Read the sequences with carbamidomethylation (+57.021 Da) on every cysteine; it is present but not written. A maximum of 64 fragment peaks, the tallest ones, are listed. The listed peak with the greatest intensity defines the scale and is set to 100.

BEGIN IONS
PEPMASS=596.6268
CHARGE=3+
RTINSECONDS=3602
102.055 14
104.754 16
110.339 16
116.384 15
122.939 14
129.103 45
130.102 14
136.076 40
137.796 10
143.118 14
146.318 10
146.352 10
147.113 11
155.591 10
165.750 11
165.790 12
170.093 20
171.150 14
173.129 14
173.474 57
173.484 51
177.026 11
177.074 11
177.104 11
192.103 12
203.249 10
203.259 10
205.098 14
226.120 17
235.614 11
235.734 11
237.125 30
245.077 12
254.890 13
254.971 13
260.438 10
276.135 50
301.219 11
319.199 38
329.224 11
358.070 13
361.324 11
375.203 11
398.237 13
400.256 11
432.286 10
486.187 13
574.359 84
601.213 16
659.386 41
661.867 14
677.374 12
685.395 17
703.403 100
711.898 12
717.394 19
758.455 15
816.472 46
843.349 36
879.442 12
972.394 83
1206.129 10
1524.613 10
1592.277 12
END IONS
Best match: NKPDTGDDELEAALTAK
How sure: 90%
Lower-ranked matches: n/a
Calculated monoisotopic mass: 1786.8585 Da | Precursor error: +0.0 ppm | Cleavages seen: 7 of 16 | Protein match: AAA ATPase (DVU_2024, Q72AH1) | Residues: 54-70 | Species: Nitratidesulfovibrio vulgaris
Peaks accounted for: 147.113 = y1, 319.199 = y3, 432.286 = y4, 574.359 = y6, 703.403 = y7, 816.472 = y8, 843.349 = b8, 972.394 = b9, 129.103 = y1-H2O, 685.395 = y7-H2O, 226.120 = b2-NH3, 486.187 = int PDTGD, 601.213 = int PDTGDD, 102.055 = imm E

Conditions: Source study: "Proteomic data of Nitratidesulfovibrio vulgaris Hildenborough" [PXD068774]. The sample analysed here came from Nitratidesulfovibrio vulgaris str. Hildenborough. The study examines how the sulfonamide antibiotic sulfamethoxazole (SMX) affects the physiology and proteome of the sulfate-reducing bacterium Nitratidesulfovibrio vulgaris Hildenborough, which transforms SMX anaerobically. Triplicate cultures grown on hydrogen plus acetate with sulfate, with or without 100 µM SMX, and SMX cultures grown with lactate and sulfate were harvested in stationary phase for label-free shotgun proteomics. The sample: strain: Hildenborough DSM 644; material: whole cell pellet; treatment: no sulfamethoxazole; dose: 0 µM; medium: hydrogen, acetate, sulfate; time: day 31, late stationary phase; extract: tryptic digest of crude extract. Enzyme used for proteolysis: trypsin. Recorded with HCD fragmentation (instrument: Orbitrap Fusion).